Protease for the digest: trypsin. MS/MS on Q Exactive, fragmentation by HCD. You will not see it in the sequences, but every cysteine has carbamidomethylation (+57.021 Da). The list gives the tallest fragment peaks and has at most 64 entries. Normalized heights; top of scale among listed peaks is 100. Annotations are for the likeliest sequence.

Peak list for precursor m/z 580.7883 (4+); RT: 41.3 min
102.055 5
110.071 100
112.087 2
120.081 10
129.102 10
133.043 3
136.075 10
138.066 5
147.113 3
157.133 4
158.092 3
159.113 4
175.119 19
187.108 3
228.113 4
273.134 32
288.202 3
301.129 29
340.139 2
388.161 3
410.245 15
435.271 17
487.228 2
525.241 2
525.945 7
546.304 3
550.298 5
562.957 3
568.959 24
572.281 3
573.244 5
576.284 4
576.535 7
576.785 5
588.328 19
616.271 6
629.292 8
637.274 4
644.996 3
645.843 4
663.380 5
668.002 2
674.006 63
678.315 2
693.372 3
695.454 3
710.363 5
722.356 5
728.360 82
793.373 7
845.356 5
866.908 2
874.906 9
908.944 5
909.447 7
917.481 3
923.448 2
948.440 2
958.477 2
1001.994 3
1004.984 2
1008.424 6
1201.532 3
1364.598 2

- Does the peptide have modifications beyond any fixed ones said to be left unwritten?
  Negative.

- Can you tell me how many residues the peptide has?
  The peptide has 18 residues.

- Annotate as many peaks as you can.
  175.119 y1, 288.202 y2, 435.271 y3, 550.298 y4, 663.380 y5, 410.245 y6++, 588.328 y9++, 645.843 y10++, 710.363 y11++, 525.945 y12+++, 568.959 y13+++, 644.996 y15+++, 674.006 y16+++, 728.360 y17+++, 301.129 b2, 388.161 b3, 487.228 b4, 616.271 b5, 573.244 b9++, 637.274 b10++, 629.292 b15+++, 678.315 b16+++, 158.092 y1-NH3, 917.481 y7-NH3, 908.944 y14-NH3++, 958.477 y15-NH3++, 1001.994 y16-NH3++, 273.134 a2, 576.284 precursor-H2O++++, 576.535 precursor-NH3++++, 159.113 internal SV-CO, 187.108 internal SV, 102.055 imm(E), 110.071 imm(H), 112.087 imm(R-NH3), 120.081 imm(F), 136.075 imm(Y), 576.785 precursor-NH3++++ 13C, 909.447 y14-NH3++ 13C

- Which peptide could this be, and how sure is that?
  HYSVEEREDQIDRLDFIR
Reliability: firm

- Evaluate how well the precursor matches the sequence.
  The calculated m/z comes out at 580.7884, for an error of -0.1 ppm.